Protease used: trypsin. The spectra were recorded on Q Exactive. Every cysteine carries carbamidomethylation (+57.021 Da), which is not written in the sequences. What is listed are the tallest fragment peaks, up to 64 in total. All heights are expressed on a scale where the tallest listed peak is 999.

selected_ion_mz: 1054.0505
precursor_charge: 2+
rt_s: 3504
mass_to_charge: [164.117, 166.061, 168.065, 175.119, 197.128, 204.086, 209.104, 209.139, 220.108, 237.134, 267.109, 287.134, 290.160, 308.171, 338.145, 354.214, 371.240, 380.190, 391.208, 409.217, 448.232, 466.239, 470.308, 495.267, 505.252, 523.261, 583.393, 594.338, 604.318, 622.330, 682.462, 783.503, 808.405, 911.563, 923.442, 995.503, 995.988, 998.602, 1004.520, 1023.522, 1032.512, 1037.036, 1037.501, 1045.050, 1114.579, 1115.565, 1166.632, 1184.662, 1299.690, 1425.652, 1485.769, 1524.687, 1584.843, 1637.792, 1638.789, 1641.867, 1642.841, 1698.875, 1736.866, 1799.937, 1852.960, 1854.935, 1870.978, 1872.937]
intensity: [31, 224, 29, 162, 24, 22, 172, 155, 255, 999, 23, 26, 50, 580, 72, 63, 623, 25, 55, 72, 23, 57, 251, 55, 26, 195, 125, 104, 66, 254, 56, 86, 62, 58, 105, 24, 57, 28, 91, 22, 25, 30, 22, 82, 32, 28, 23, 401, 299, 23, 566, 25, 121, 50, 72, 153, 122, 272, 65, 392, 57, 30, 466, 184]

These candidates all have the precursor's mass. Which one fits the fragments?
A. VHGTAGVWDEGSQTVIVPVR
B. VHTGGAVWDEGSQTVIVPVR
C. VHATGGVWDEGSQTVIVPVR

C, namely VHATGGVWDEGSQTVIVPVR. Matched b and y ions: 25 for A, 23 for B and 29 for C.

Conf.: near certain
Ions assigned: 175.119 y1, 371.240 y3, 470.308 y4, 583.393 y5, 682.462 y6, 783.503 y7, 911.563 y8, 998.602 y9, 1184.662 y11, 1299.690 y12, 1485.769 y13, 1584.843 y14, 1641.867 y15, 1698.875 y16, 1799.937 y17, 1870.978 y18, 1004.520 y19^2, 237.134 b2, 308.171 b3, 409.217 b4, 466.239 b5, 523.261 b6, 622.330 b7, 808.405 b8, 923.442 b9, 1425.652 b14, 1524.687 b15, 1637.792 b16, 1736.866 b17, 354.214 y3-NH3, 1166.632 y11-H2O, 1852.960 y18-H2O, 995.503 y19-H2O^2, 995.988 y19-NH3^2, 290.160 b3-H2O, 391.208 b4-H2O, 448.232 b5-H2O, 505.252 b6-H2O, 604.318 b7-H2O, 209.139 a2, 495.267 a6, 594.338 a7, 1045.050 parent-H2O^2, 197.128 VP internal, 209.104 HA internal, 287.134 ATGG internal, 1638.789 b16 M+1